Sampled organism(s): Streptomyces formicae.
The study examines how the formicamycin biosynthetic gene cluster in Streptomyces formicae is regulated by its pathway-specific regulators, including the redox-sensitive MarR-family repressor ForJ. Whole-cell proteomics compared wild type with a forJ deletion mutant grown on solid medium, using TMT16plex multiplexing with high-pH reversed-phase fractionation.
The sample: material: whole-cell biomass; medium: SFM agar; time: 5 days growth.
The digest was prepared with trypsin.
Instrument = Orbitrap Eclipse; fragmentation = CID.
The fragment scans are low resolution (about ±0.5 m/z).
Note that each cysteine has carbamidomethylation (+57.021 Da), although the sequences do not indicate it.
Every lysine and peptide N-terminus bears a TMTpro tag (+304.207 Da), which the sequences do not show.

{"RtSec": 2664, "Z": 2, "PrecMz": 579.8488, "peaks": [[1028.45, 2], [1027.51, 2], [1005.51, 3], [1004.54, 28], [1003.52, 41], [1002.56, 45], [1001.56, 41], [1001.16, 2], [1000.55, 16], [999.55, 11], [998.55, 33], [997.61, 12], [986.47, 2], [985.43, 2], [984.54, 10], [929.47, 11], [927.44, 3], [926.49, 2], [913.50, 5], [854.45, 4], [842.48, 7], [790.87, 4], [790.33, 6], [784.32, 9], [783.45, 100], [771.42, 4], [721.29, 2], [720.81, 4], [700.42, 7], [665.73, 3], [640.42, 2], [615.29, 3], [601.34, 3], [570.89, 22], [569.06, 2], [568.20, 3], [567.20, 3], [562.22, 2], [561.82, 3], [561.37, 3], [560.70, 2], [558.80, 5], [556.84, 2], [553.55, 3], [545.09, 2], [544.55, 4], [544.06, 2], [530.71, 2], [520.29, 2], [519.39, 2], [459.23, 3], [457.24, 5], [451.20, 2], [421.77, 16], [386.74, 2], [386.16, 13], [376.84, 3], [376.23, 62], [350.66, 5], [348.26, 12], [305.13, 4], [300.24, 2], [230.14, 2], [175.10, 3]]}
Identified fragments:
175.10,y1
459.23,y5
230.14,y5++
615.29,y7
783.45,y9
376.23,b1
601.34,b4
700.42,b5
771.42,b6
842.48,b7
913.50,b8
984.54,b9
348.26,a1
570.89,prec-H2O++
784.32,y9 isotope
985.43,b9 isotope
Candidate peptides:
  APAGVAAAAR (near certain)
Modifications: only the fixed ones
Matched intensity: 41%
Backbone bonds with an ion: 8 of 9
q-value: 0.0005